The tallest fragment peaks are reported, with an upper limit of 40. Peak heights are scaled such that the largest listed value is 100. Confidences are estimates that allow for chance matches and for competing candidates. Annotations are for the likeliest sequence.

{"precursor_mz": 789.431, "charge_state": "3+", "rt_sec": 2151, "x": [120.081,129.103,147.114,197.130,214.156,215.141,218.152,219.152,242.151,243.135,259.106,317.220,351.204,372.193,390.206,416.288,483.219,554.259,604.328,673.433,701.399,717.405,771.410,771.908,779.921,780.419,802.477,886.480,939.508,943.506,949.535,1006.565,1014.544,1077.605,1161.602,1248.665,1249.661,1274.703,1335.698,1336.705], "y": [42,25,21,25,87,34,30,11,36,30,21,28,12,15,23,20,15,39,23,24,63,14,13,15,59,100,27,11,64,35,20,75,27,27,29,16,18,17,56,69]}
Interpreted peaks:
ion	m/z
F immonium	120.081
a2	215.141
b2	243.135
y6²⁺	351.204
b3-H2O	372.193
b3	390.206
int. PGVHNV	604.328
y6	701.399
y8	886.480
y18²⁺	939.508
y9	943.506
y10	1014.544
y11	1161.602
y12	1274.703
b12-NH3	1335.698
b12-NH3 M+1	1336.705
Sequence: ELFVPGVHNVIFAGGQPQLSTR (strong)
Calculated monoisotopic mass: 2365.2543 Da
Explained intensity: 42%
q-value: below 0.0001
Protein match: VCBS repeat-containing protein (C3Y92_03105, A0A4P6HGS3)
Further peaks fit a co-eluting peptide: QISGNAGFEGSIVVAK (2+), giving y1 147.114, y2 218.152, b2 242.151, y3 317.220, y4 416.288, y7 673.433, y8 802.477, y10 1006.565, y11 1077.605, y13 1248.665

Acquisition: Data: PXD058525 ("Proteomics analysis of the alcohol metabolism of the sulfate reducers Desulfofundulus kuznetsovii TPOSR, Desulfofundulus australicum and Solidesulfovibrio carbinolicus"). Conditions of this sample: material: cells; genotype: wild type; treatment: electron donor: methanol; dose: 20 mM; medium: sulfate basal medium with cobalt and vitamin B12; time: mid-exponential phase. Peptides were generated by digestion with trypsin. Fragmentation by HCD; spectra measured on Orbitrap Exploris 480.